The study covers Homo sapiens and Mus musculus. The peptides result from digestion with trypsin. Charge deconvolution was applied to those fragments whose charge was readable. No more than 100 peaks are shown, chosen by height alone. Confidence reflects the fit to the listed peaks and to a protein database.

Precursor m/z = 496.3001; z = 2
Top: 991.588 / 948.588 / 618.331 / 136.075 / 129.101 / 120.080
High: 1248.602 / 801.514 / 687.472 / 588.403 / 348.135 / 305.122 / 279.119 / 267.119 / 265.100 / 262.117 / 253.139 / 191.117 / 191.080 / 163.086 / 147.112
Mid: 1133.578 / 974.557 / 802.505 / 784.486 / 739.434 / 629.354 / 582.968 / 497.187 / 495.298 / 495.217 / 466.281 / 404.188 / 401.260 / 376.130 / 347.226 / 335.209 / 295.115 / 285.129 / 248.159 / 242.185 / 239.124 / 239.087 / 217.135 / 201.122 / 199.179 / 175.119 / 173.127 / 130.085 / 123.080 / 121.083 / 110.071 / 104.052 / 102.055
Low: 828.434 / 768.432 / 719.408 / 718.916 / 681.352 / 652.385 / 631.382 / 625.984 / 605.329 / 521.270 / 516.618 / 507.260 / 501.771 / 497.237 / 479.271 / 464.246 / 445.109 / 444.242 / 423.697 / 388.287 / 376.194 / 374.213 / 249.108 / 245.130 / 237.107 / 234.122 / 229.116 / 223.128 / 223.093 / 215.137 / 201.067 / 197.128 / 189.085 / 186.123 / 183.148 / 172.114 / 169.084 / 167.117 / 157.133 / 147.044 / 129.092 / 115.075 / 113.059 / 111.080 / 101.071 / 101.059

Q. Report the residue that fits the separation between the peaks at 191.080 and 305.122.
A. The distance between the peaks is 114.042, which fits the residue mass of asparagine (N), 114.043.

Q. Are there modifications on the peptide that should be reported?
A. Yes. Modification entry: carbamylation on the N-terminus.

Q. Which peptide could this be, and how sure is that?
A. [Carbamyl]-FNVLKVTK, very likely

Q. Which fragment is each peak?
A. [(120.080, "imm. F"), (121.083, "imm. F iso1"), (129.101, "y1-H2O"), (130.085, "y1-NH3"), (147.112, "y1"), (163.086, "a1"), (191.080, "b1"), (248.159, "y2"), (305.122, "b2"), (347.226, "y3"), (376.194, "a3"), (401.260, "y7^2"), (404.188, "b3"), (588.403, "y5"), (687.472, "y6"), (784.486, "y7-NH3"), (801.514, "y7"), (991.588, "precursor")]

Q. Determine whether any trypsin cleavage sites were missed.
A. 1, located after K5.

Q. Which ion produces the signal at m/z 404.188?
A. The signal at m/z 404.188 is annotated b3: the first 3 residues (FNV), charge 1+.

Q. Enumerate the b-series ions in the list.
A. b1, b2 and b3.